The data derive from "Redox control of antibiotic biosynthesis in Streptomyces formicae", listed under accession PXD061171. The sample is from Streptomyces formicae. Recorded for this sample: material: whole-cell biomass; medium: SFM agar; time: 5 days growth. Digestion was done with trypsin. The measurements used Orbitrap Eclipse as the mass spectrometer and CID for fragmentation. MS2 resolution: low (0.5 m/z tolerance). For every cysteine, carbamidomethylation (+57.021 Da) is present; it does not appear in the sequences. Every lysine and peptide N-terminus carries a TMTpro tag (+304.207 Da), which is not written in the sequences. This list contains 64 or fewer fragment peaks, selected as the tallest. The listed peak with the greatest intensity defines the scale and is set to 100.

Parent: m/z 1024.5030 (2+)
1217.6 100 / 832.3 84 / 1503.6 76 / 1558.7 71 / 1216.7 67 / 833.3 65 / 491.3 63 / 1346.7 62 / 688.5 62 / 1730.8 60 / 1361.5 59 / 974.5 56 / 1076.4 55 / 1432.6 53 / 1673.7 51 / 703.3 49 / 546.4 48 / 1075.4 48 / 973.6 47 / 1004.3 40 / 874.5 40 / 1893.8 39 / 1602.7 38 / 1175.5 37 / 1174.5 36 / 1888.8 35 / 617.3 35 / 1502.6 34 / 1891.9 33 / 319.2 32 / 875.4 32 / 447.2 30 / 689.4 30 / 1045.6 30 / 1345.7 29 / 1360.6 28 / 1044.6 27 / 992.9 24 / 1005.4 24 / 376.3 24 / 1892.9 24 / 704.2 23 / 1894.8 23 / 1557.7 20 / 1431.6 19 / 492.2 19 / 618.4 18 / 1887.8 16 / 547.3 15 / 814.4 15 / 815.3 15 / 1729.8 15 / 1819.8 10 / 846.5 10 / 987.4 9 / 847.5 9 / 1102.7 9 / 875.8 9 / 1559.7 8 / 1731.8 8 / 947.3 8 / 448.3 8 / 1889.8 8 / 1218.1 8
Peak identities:
319.2: y3
376.3: b1
447.2: b2
448.3: b2 isotope
491.3: y5
492.2: y5 isotope
546.4: b3
547.3: b3 isotope
617.3: b4
618.4: b4 isotope
688.5: b5
689.4: b5 isotope
703.3: y7
704.2: y7 isotope
814.4: y8-H2O
832.3: y8
846.5: a6
874.5: b6
947.3: y9
973.6: b7
987.4: y10-NH3
1004.3: y10
1005.4: y10 isotope
1044.6: b8
1075.4: y11
1174.5: y12
1216.7: b10
1345.7: b11
1360.6: y13
1431.6: y14
1502.6: y15
1557.7: b13
1729.8: b15
Top candidate: AAVAAWVAGDEPDGDSGR
ID confidence: 99%
Next best: nothing close
Modifications: only the fixed ones
Formula: C81[13C]7H135N23[15N]2O31
Error: -0.8 ppm
Protein: serine-type D-Ala-D-Ala carboxypeptidase (KY5_3489c, A0A291QAI1)
Taxon: Streptomyces formicae
Neutral mass: 2046.991 Da